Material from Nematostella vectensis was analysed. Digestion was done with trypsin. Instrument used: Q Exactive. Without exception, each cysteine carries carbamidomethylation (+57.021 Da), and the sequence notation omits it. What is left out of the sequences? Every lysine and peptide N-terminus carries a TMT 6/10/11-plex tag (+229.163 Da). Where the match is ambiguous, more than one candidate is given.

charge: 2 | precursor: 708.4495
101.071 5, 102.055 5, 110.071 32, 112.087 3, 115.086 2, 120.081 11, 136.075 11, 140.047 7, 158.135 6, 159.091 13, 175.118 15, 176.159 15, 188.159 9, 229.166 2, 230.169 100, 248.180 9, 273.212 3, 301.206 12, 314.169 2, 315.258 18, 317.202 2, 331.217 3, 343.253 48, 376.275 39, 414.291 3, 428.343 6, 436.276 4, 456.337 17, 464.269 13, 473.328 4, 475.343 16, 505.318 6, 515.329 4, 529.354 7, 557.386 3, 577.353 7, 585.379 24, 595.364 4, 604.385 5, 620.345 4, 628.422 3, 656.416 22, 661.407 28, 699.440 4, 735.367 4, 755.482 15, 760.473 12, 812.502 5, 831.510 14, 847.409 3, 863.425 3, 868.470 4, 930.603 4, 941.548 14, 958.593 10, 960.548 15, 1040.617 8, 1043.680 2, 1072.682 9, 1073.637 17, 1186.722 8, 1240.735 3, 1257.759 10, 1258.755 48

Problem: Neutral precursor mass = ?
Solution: 1414.884 Da. Working: subtract the proton mass 1.00728 from the m/z, then multiply by 2.

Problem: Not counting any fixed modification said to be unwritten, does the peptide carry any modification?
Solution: None to report.

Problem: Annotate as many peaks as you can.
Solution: 102.06 [imm E] | 230.17 [cleaved tag] | 314.17 [internal IEA] | 315.26 [a1] | 343.25 [b1] | 376.28 [y1] | 428.34 [a2] | 456.34 [b2] | 475.34 [y2] | 557.39 [a3] | 585.38 [b3] | 604.39 [y3] | 628.42 [a4] | 656.42 [b4] | 661.41 [y4] | 699.44 [parent-H2O^2] | 755.48 [b5] | 760.47 [y5] | 812.50 [b6] | 831.51 [y6] | 941.55 [b7] | 960.55 [y7] | 1040.62 [b8] | 1073.64 [y8]

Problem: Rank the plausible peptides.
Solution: LIEAVGEVK - secure, 99%

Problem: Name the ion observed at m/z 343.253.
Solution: Identity of m/z 343.253: b1 - the first residue (L), charge 1+.

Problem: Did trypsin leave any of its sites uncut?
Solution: Missed cleavages: none.